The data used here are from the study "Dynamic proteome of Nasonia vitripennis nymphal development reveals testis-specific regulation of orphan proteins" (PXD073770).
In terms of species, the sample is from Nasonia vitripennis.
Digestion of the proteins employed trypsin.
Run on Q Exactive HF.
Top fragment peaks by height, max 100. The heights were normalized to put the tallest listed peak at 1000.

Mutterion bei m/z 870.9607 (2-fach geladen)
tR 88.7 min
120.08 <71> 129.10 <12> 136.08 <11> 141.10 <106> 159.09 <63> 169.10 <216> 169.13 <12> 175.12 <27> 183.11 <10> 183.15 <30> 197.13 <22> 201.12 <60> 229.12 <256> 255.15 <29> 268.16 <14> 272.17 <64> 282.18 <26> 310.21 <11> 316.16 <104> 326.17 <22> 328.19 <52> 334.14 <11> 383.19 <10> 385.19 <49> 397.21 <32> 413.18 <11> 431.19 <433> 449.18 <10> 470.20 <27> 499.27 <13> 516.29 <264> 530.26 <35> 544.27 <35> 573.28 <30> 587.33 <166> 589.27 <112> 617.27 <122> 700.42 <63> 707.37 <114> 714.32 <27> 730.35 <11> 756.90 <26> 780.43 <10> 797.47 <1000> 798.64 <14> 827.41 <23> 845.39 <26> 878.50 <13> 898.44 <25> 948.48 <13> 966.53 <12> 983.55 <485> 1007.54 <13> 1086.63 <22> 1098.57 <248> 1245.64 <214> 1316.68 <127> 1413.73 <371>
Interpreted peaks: {"y1+": 175.12, "y2+": 272.17, "y4+": 516.29, "y5+": 587.33, "y6+": 700.42, "y7+": 797.47, "y8+": 983.55, "y9+": 1098.57, "y10+": 1245.64, "y11+": 1316.68, "y12+": 1413.73, "y12++": 707.37, "y13++": 756.90, "b2+": 229.12, "b3+": 328.19, "y2-NH3+": 255.15, "y4-NH3+": 499.27, "y7-NH3+": 780.43, "a2+": 201.12, "int(PA-CO)": 141.10, "int(PA)": 169.10, "int(VP-CO)": 169.13, "int(VP)": 197.13, "int(VPA)": 268.16, "int(PIA)": 282.18, "int(PAF)": 316.16, "int(AFD)": 334.14, "int(DVPA)": 383.19, "int(PAFD)": 431.19, "int(FDW)": 449.18, "int(PAFDW)": 617.27, "imm F": 120.08, "imm W": 159.09}
Call: IDVPAFDWPIAPFPR (firm)
Mods: none; Source protein: (S)-3-amino-2-methylpropionate transaminase (A0A7M7LMN5); Position in protein: 227-241; Taxon: Nasonia vitripennis; Residues the ladder does not order: I1-D2, P12-F13